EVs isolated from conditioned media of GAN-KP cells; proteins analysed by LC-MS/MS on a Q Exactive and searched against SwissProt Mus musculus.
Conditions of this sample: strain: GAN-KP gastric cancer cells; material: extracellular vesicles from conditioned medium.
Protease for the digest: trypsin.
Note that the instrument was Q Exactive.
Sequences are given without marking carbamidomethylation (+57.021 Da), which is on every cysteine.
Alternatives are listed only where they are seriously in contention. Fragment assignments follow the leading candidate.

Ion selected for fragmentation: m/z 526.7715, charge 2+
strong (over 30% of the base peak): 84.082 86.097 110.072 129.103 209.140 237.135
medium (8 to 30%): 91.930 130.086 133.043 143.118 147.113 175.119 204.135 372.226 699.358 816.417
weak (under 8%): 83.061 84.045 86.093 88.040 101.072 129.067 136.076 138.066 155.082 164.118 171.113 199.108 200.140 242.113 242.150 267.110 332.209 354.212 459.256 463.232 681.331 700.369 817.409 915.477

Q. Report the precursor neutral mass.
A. Computed: 1051.528 Da. Method: (m/z − 1.00728) × 2.

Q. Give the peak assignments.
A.
y(1) +K	147.113
y(2) +G	204.135
y(4) +PA	372.226
y(5) +S	459.256
y(8) +LED	816.417
y(9) +V	915.477
b(2) +HV	237.135
b(6)	681.331
y(1)-H2O	129.103
y(1)-NH3	130.086
y(4)-H2O	354.212
b(3)-H2O	332.209
a(2)	209.140
int AG-CO	101.072
int AG	129.067
E-H2O immonium	84.045
K-NH3 immonium	84.082
L/I immonium	86.097
D immonium	88.040
H immonium	110.072

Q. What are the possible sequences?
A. HVLEDSPAGK
ID confidence: 99%

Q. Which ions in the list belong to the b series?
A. b2 and b6.

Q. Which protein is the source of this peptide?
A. Multiple PDZ domain protein (Mpdz, Q8VBX6), residues 1177 to 1186.

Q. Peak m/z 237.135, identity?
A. The peak at m/z 237.135 comes from b(2), that is, the first 2 residues (HV), charge 1+.